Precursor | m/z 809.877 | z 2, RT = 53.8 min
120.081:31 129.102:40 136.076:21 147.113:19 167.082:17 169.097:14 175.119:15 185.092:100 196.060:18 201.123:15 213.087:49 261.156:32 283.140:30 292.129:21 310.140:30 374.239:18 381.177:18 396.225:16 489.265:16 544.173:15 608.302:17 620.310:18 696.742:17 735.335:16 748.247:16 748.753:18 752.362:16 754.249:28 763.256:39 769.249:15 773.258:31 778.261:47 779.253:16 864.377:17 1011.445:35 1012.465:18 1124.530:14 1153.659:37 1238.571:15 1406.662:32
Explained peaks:
y1 +K 147.113
y2 +N 261.156
y3 +L 374.239
y4 +D 489.265
y5 +M 620.310
y6 +D 735.335
y7 +E 864.377
y8 +F 1011.445
y9 +L 1124.530
y10 +N 1238.571
y12 +PA 1406.662
y13^2 +P 752.362
b2 +DP 213.087
b3 +P 310.140
b4 +A 381.177
b6 +NL 608.302
y1-H2O 129.102
b3-H2O 292.129
a2 185.092
int PA 169.097
int PAN 283.140
int PANL 396.225
Imm-F 120.081
Possible peptides:
- DPPANLFEDMDLNK [high]
Mods: none
Molecular formula: C70H107N17O25S
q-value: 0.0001
Protein: Peptidyl-prolyl cis-trans isomerase FKBP10 (FKBP10, Q96AY3)
Location: 500-513
Taxon: Homo sapiens
Order taken from the database: none

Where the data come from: Species sampled: Homo sapiens. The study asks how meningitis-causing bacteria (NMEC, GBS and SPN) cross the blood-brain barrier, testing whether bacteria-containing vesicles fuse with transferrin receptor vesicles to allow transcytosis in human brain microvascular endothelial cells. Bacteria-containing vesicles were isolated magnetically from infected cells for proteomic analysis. Sample details: strain: HBMEC (human brain microvascular endothelial cells). The proteins were cleaved with trypsin. The measurements used Q Exactive HF as the mass spectrometer and HCD for fragmentation.